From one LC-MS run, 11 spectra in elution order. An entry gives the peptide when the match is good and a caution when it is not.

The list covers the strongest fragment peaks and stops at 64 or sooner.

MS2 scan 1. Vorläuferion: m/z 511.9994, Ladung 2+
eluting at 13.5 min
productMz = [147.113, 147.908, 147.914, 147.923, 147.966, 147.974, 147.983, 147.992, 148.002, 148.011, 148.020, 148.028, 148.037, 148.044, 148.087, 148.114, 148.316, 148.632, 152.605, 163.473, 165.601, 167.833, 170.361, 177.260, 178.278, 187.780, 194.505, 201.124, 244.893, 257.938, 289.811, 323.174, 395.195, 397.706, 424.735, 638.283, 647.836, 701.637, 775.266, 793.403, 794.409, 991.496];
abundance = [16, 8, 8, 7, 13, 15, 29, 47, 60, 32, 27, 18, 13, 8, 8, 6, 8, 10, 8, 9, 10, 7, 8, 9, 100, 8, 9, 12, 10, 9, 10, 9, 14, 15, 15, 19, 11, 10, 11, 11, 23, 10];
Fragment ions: -
Potential peptides: unidentified
Measured neutral mass: 1021.984 Da

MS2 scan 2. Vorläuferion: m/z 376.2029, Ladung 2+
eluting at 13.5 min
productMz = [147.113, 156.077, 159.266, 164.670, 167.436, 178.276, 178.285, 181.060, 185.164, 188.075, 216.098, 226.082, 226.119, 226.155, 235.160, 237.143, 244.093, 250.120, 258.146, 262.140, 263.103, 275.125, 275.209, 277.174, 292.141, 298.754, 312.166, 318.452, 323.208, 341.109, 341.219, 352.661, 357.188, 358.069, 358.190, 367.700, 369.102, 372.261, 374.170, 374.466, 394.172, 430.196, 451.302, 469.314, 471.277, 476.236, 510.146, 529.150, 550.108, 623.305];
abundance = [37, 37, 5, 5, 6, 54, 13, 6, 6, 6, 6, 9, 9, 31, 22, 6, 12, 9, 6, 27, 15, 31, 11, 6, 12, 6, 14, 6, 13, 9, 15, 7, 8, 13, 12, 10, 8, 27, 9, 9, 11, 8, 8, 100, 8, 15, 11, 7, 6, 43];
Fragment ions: -
Potential peptides: unassigned
Measured neutral mass: 750.391 Da

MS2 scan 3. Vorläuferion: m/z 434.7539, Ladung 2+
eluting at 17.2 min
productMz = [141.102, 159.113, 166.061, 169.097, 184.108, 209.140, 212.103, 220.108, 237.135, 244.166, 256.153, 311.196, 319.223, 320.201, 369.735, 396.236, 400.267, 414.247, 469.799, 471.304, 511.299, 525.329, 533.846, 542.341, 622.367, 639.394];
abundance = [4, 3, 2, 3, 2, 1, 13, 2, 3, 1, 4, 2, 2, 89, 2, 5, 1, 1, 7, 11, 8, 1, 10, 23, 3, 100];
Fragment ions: {"141.102": "internal PA-CO", "169.097": "internal PA", "212.103": "b3-H2O", "320.201": "y6++", "396.236": "internal AGPR(+14.02)", "471.304": "y4", "542.341": "y5", "622.367": "y6-NH3", "639.394": "y6"}
Potential peptides:
1. AASPAGPR(+14.02)K | 80%
Measured neutral mass: 867.493 Da

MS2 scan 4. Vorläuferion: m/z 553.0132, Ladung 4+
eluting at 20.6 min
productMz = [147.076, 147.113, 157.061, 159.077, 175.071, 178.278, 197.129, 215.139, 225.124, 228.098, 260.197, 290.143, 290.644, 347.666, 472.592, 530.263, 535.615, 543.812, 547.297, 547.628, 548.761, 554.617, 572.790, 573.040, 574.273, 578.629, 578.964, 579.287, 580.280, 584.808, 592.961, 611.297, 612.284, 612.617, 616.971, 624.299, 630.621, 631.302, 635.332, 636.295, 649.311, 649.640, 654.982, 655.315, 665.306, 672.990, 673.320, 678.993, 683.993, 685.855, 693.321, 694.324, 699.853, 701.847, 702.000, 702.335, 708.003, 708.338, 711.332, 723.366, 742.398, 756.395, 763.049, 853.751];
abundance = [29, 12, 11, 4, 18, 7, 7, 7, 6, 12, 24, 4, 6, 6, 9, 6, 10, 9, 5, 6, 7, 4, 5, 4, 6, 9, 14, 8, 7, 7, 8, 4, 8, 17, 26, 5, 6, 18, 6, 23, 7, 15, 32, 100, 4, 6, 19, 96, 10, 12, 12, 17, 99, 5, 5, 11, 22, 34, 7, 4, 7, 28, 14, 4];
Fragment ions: -
Potential peptides: none found
Measured neutral mass: 2208.024 Da

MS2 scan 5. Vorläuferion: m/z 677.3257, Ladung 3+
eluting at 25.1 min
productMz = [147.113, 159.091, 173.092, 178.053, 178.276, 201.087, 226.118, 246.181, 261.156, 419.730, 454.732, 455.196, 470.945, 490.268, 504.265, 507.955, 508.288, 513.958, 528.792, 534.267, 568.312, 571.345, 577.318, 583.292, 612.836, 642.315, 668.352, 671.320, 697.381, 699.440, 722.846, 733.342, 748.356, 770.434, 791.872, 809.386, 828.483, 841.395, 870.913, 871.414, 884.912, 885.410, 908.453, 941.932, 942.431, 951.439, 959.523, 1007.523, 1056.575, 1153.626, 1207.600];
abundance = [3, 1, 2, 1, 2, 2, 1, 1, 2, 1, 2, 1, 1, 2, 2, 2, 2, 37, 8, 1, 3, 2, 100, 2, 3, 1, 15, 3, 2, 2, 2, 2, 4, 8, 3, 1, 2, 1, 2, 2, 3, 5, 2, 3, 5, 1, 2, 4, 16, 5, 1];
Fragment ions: {"147.113": "y1", "261.156": "b2", "671.320": "prec-H2O+++", "722.846": "y12++", "885.410": "b15++", "941.932": "y16++", "942.431": "b16++"}
Potential peptides:
1. FLGMHPC(+57.02)ERSDKVPDNK | 55%
Measured neutral mass: 2028.955 Da

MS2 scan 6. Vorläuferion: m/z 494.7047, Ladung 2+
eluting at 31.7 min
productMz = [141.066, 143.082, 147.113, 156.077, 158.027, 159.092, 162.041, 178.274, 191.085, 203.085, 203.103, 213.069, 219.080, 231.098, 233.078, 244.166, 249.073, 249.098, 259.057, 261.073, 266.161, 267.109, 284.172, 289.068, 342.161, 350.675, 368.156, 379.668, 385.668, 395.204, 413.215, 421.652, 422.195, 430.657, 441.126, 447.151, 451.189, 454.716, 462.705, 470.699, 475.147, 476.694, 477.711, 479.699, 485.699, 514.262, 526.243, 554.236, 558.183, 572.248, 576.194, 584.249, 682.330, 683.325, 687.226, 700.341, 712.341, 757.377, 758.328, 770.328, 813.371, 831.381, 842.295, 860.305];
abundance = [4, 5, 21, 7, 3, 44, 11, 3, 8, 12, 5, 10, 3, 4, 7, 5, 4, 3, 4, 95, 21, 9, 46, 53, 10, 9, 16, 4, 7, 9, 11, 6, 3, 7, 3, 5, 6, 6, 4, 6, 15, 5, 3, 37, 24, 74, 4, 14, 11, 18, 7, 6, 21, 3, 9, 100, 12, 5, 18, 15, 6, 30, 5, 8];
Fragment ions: -
Potential peptides: unknown
Measured neutral mass: 987.395 Da

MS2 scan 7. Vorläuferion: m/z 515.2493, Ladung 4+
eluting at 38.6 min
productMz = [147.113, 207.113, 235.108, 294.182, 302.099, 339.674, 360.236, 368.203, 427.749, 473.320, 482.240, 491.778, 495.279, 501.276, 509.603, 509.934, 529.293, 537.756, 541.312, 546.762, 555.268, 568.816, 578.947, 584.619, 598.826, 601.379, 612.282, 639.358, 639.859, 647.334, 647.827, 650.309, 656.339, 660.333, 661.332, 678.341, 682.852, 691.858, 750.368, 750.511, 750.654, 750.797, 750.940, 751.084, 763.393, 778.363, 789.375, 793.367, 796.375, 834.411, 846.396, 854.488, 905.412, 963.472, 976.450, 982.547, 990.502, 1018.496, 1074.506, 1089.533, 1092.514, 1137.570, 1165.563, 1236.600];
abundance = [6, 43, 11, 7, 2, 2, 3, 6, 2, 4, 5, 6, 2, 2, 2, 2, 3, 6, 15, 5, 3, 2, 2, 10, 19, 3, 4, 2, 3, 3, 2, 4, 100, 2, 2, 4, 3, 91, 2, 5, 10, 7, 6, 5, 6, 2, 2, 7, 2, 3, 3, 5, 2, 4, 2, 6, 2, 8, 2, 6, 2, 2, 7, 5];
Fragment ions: -
Potential peptides: no peptide assigned
Measured neutral mass: 2056.968 Da

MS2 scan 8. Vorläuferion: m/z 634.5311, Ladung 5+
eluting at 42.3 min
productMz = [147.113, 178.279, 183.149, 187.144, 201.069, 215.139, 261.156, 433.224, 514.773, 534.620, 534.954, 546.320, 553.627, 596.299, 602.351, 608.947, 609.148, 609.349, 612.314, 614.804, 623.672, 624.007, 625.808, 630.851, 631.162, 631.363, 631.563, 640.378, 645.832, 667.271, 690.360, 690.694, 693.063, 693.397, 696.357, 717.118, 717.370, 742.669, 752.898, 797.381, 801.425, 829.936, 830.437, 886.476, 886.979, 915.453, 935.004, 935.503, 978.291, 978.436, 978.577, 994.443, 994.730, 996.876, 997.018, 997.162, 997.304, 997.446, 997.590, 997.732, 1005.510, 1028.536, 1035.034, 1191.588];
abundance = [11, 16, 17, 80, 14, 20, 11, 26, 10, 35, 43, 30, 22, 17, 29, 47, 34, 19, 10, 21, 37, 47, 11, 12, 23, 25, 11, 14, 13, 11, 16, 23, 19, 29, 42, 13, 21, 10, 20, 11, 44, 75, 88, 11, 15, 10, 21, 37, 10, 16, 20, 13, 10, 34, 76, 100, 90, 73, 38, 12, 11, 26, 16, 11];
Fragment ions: -
Potential peptides: no peptide assigned
Measured neutral mass: 3167.619 Da

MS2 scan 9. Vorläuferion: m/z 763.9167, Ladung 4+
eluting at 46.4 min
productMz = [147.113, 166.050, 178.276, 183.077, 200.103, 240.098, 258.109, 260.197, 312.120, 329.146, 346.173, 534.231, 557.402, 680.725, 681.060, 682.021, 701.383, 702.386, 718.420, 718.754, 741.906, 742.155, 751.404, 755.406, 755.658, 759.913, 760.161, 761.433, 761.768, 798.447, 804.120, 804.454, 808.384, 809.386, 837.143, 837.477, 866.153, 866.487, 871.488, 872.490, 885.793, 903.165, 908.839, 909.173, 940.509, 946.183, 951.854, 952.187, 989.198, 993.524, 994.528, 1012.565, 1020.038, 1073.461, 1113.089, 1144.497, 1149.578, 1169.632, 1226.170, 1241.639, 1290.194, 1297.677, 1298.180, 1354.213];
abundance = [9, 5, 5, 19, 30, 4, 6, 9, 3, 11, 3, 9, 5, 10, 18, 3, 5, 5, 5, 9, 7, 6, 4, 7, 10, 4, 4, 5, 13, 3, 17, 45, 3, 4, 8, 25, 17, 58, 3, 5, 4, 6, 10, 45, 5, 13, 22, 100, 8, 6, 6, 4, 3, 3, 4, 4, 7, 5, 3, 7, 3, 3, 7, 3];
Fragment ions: -
Potential peptides: no confident match
Measured neutral mass: 3051.638 Da

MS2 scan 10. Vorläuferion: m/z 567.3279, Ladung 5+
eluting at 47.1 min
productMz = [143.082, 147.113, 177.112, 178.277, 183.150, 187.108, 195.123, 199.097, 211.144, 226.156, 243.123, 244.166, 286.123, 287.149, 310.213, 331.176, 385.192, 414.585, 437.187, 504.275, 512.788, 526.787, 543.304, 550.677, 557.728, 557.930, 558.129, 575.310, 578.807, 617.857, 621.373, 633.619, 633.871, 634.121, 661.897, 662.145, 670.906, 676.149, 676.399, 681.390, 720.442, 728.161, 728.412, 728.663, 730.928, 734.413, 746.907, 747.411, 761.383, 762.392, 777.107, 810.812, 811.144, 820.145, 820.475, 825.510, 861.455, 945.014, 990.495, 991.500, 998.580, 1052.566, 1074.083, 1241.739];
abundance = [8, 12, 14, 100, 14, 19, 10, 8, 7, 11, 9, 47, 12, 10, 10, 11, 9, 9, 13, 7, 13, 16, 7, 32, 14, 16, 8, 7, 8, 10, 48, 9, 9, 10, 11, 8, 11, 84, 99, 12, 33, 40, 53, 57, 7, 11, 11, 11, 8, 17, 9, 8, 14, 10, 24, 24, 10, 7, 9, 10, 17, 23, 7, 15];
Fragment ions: {"147.113": "y1", "226.156": "y2-H2O", "244.166": "y2", "310.213": "internal PIV", "385.192": "b4-H2O", "414.585": "y12+++", "550.677": "y16+++", "621.373": "y12++", "661.897": "y13-H2O++", "670.906": "y13++", "720.442": "y14++", "746.907": "b13++", "747.411": "b13++ 13C", "777.107": "b22+++", "810.812": "y22+++", "811.144": "y22+++ 13C", "825.510": "y16++", "1241.739": "y12"}
Potential peptides:
1. MGITPLRNYHPIVVPGLGRSLGFLPK | 90%
Molecular formula: C132H214N36O31S
Explained intensity: 27%
Bond coverage: 8 of 25
From protein: General transcription factor 3C polypeptide 1 (GTF3C1, Q12789)
Location: 771-796
Measured neutral mass: 2831.603 Da
Order not fixed by the main ion series: M1-T4, P5-H10, P11-I12, P15-G22, F23-L24

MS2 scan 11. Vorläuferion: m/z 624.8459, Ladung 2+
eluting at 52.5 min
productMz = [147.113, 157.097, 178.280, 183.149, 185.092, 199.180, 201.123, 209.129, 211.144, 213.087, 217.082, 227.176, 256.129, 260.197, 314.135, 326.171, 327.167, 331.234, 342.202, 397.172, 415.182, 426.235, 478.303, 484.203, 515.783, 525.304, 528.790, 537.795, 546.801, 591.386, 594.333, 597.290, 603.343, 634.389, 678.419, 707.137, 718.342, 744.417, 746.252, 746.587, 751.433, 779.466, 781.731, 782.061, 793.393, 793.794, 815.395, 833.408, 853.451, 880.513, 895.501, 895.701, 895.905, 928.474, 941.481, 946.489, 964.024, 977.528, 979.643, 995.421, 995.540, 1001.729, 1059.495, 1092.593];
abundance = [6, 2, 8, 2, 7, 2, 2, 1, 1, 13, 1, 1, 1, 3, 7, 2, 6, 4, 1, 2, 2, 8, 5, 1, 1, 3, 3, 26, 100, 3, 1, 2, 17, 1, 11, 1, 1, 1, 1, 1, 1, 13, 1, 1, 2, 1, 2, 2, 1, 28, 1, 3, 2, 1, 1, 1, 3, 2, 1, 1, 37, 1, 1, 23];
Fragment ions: {"147.113": "y1", "217.082": "b2", "484.203": "b5-H2O", "597.290": "b6-H2O", "634.389": "y6", "815.395": "b8-H2O", "833.408": "b8", "928.474": "b9-H2O", "946.489": "b9"}
Potential peptides:
1. ESGVELFAIGVK | 55%
Measured neutral mass: 1247.677 Da

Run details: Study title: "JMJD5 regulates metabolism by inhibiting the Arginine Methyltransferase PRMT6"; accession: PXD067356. The study covers Homo sapiens and Mus musculus. Digestion was done with trypsin. Spectra were acquired by HCD fragmentation; the instrument was Orbitrap Fusion Lumos.